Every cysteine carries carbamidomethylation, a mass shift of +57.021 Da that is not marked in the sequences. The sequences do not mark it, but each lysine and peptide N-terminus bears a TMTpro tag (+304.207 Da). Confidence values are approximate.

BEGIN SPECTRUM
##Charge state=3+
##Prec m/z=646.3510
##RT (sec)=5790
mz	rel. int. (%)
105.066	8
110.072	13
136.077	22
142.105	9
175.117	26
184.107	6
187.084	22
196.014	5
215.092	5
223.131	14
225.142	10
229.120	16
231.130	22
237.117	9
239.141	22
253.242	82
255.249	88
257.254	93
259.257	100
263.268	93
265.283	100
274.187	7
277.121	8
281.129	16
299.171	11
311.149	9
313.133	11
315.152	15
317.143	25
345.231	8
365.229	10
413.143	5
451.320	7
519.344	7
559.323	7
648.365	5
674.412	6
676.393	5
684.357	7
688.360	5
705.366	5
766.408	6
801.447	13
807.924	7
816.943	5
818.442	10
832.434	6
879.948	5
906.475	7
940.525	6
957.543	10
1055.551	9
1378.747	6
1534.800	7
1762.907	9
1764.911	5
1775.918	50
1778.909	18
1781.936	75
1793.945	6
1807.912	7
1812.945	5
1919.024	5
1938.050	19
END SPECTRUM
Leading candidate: TLSCVDRLEVGEVR
Match confidence: fairly confident, 90%
Modified residues: only the fixed ones; Calculated monoisotopic mass: 1936.0373 Da; Backbone bonds with an ion: 9 of 13; Precursor neutral mass: 1936.031 Da; Order taken from the database: T1-L2, S3-C4, V5-D6, V10-G11
Peak labels: 175.117 (y1) | 274.187 (y2) | 519.344 (b2) | 559.323 (y5) | 688.360 (y6) | 766.408 (b4) | 801.447 (y7) | 832.434 (b12^2) | 940.525 (y8-NH3) | 957.543 (y8) | 1055.551 (y9-NH3) | 1378.747 (b9) | 1534.800 (b11) | 1762.907 (b13)

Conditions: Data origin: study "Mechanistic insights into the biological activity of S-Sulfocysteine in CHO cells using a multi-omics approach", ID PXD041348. The biological source of the sample is Cricetulus griseus. The sample: run type: fraction series; strain: CHO-K1 GS; material: cells; extract: tryptic peptides, high pH reversed-phase fraction; fraction: fraction 2. Cleaved with trypsin. The data come from timsTOF Pro.